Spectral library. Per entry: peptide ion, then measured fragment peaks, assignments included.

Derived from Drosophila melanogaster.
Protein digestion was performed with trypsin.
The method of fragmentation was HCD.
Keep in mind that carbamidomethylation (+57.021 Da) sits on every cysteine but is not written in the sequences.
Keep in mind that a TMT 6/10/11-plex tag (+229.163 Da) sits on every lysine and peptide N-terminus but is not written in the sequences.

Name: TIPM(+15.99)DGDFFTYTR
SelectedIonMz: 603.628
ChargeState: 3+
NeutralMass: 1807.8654
mzs: [110.072,112.087,116.071,120.081,136.076,147.113,153.102,158.093,173.056,175.119,176.160,181.098,199.072,201.124,230.170,232.141,235.108,237.124,245.096,259.141,265.119,267.150,271.182,276.167,287.191,288.083,296.125,303.223,319.162,329.239,331.218,360.123,376.277,400.277,416.308,422.204,426.293,439.231,442.324,444.303,468.174,473.257,532.172,540.279,547.346,570.384,652.312,653.317,658.363,660.430,687.348,697.338,772.392,799.383,800.387,834.417,835.419,888.540,911.471,949.443,950.449,1006.465,1007.469,1122.494]
intensities: [14.4,3.2,3.7,100.0,26.0,7.8,3.8,7.8,4.1,26.1,3.3,6.4,3.5,3.8,21.8,3.8,4.8,7.2,5.8,9.9,5.6,4.0,5.6,5.5,4.6,3.9,4.1,7.4,5.1,4.8,39.5,8.0,4.3,7.3,15.5,4.6,6.2,9.1,3.5,84.7,3.7,6.7,3.8,20.9,10.1,6.0,3.3,4.1,3.6,6.4,18.0,3.4,4.2,4.2,5.9,10.6,10.9,3.3,5.8,3.3,3.9,4.3,5.3,4.4]
ion: [null,"immonium R-NH3",null,"immonium F","immonium Y",null,null,"y1-NH3","int(DG)","y1",null,null,null,null,"tag ion",null,null,"int(TY-CO)","int(PM(+15.99))","y2-NH3","int(TY)",null,null,"y2",null,"int(DGD)",null,"a1",null,null,"b1","int(PM(+15.99)D)",null,null,"a2","y3-NH3","b2-H2O","y3",null,"b2",null,null,"int(PM(+15.99)DGD)","y4",null,null,null,null,null,null,"y5",null,null,null,null,"y6","y6 13C",null,"b7-CH4SO","y7","y7 13C","y8","y8 13C",null]
Assignment confidence: 0.99

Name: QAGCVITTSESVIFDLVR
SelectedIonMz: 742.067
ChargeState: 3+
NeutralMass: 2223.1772
mzs: [106.111,106.113,115.087,116.071,116.626,120.081,120.733,138.596,150.134,158.092,159.113,160.737,163.689,171.077,175.119,176.160,178.152,185.092,185.165,187.108,188.160,197.129,201.123,213.160,229.119,230.171,272.172,274.187,286.104,301.972,305.115,316.006,358.228,376.187,387.272,429.266,464.637,482.161,486.287,502.298,555.308,612.089,618.323,630.346,646.319,649.368,694.044,717.393,745.388,752.948,762.451,791.112,823.414,827.234,858.471,948.553,1029.720,1066.238,1071.530,1295.844,1449.759,1452.775,1520.337,1690.176]
intensities: [6.7,10.6,7.5,11.0,5.9,13.2,9.8,8.7,6.2,7.2,6.1,6.9,5.9,6.0,63.7,6.4,5.7,18.9,14.4,6.3,8.1,9.4,9.7,5.7,7.2,49.8,10.7,14.0,9.0,16.5,6.1,5.7,14.2,23.2,32.7,21.9,7.7,5.6,32.7,8.0,32.3,8.3,40.7,8.3,100.0,10.4,6.0,19.3,44.5,5.8,14.9,7.0,8.2,6.4,13.8,10.6,8.0,6.5,5.9,6.5,6.5,6.7,6.7,7.4]
ion: [null,null,null,null,null,"immonium F",null,null,null,"y1-NH3","int(SV-CO)",null,null,null,"y1",null,null,null,"int(VI-CO)","int(SV)",null,null,"int(DL-CO)","int(VI)","int(DL)","tag ion",null,"y2",null,null,null,null,"b1","int(IFD)","y3","b2",null,null,"b3","y4",null,null,"a4",null,"b4","y5",null,"a5","b5",null,"y6",null,null,null,"b6","y8",null,null,null,null,null,null,null,null]
Assignment confidence: 0.99

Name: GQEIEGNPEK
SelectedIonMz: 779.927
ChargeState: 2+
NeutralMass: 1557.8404
mzs: [158.136,159.133,173.150,175.119,176.160,186.153,188.160,188.166,227.103,227.857,230.170,258.109,259.196,287.191,313.244,376.276,387.256,415.251,444.246,445.244,448.253,505.320,515.302,516.300,544.295,584.362,602.373,629.384,657.379,699.390,716.416,756.924,757.420,758.426,770.924,771.415,773.438,786.422,843.443,860.472,884.471,902.480,912.466,929.492,939.474,940.458,957.487,1015.566,1054.538,1126.594,1144.608,1155.590,1166.552,1183.581,1184.567,1201.593,1272.664,1329.689,1382.716,1383.706,1386.713,1400.727,1403.735,1404.733]
intensities: [2.9,2.5,6.6,2.6,8.0,6.1,9.0,2.5,2.7,3.0,100.0,2.9,4.9,19.3,4.4,54.0,16.0,30.8,6.8,3.8,5.0,4.5,3.1,27.9,80.4,4.4,100.0,18.3,36.0,7.6,14.1,2.6,3.5,14.4,10.1,14.5,43.7,49.5,31.2,5.3,6.7,27.3,12.4,28.3,2.7,3.5,86.0,17.3,3.5,2.5,9.7,8.1,2.5,15.6,3.2,8.6,2.7,12.9,4.3,13.7,7.9,41.5,18.8,30.5]
ion: [null,null,null,null,null,null,null,null,"int(PE)",null,"tag ion","int(QE)","a1","b1",null,"y1","a2","b2",null,null,null,"y2",null,"a3","b3","y3-H2O","y3","a4","b4","y4-NH3","y4",null,null,"a5","prec-H2O++","prec-NH3++","y5","b5","b6",null,"y6-H2O","y6",null,"a7","b7-H2O","b7-NH3","b7","y7","b8","y8-H2O","y8","a9","b9-NH3","b9",null,null,"y9",null,null,null,null,null,null,null]
Assignment confidence: 0.99

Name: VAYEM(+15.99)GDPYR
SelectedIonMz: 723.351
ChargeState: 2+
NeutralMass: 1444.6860
mzs: [110.072,116.071,120.081,136.076,147.113,158.093,173.150,175.119,176.160,201.087,209.104,218.150,230.170,233.129,261.124,278.150,287.192,301.244,321.156,329.239,343.255,345.226,372.281,386.183,388.240,400.277,416.235,417.225,418.209,433.221,435.236,475.272,503.267,507.286,532.294,535.346,560.289,563.340,570.381,594.317,606.383,607.284,648.334,664.389,690.322,691.352,692.383,695.358,770.461,775.419,828.487,832.442,861.432,875.486,947.469,957.527,982.426,1011.468,1028.568,1053.466,1152.533,1223.569,1226.582,1227.578]
intensities: [7.3,2.8,2.9,6.0,5.6,5.4,2.5,35.4,2.8,3.2,3.5,2.4,38.8,9.7,4.2,2.8,3.3,18.6,7.0,16.2,3.4,2.4,2.5,4.5,3.5,14.4,7.5,3.1,13.7,3.2,100.0,2.8,12.1,2.4,12.3,8.9,41.1,10.8,3.2,6.0,2.4,2.4,4.9,7.6,3.4,21.9,13.3,56.2,3.0,2.8,2.4,3.1,3.0,4.3,36.7,3.2,2.7,3.0,2.8,6.8,3.3,7.6,3.8,6.6]
ion: [null,null,null,"immonium Y",null,"y1-NH3",null,"y1",null,null,null,null,"tag ion",null,null,null,null,"a1","y2-NH3","b1",null,null,"a2",null,null,"b2",null,"y3-H2O","y3-NH3",null,"y3",null,null,null,null,"a3",null,"b3",null,null,null,"y5",null,"a4","y6-CH4SO","prec-CH4SO++","b4",null,null,"b5-CH4SO",null,"b6-CH4SO",null,null,"b7-CH4SO",null,"y8-CH4SO","b7",null,"y9-CH4SO",null,null,null,null]
Assignment confidence: 0.99

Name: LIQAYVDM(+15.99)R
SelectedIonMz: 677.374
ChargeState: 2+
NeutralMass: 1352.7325
mzs: [100.087,102.056,106.106,106.111,106.113,106.117,108.968,112.087,116.836,117.069,118.845,120.529,120.733,136.047,136.076,138.593,138.597,150.032,158.093,160.736,161.935,171.579,175.119,186.153,188.160,192.788,207.746,215.227,220.952,230.170,235.144,241.130,242.150,257.632,258.156,260.992,271.645,313.187,315.259,322.154,329.238,343.254,376.276,390.418,421.861,441.151,456.338,457.298,500.341,528.335,584.398,641.420,655.434,684.161,761.298,790.503,820.783,1207.450,1225.792,1228.935,1231.729]
intensities: [7.1,6.4,6.5,8.1,7.1,7.7,5.7,10.0,6.3,5.6,6.3,5.1,7.6,6.3,18.6,5.8,8.1,5.9,20.0,5.8,5.7,5.2,32.9,9.6,9.8,6.1,5.5,7.5,6.1,100.0,6.5,12.3,7.4,6.8,81.5,5.9,6.9,13.1,30.0,6.2,11.1,30.5,8.6,6.7,6.8,7.3,23.6,15.9,7.7,20.8,29.5,9.6,15.8,7.1,10.7,10.2,7.2,6.7,6.9,7.4,8.1]
ion: [null,null,null,null,null,null,null,"immonium R-NH3",null,null,null,null,null,null,"immonium Y",null,null,null,"y1-NH3",null,null,null,"y1",null,null,null,null,null,null,"tag ion",null,null,null,null,"y2-CH4SO",null,null,"int(IQA)","a1","y2",null,"b1",null,null,null,null,"b2",null,null,null,"b3",null,"b4",null,null,null,null,null,null,null,null]
Assignment confidence: 0.99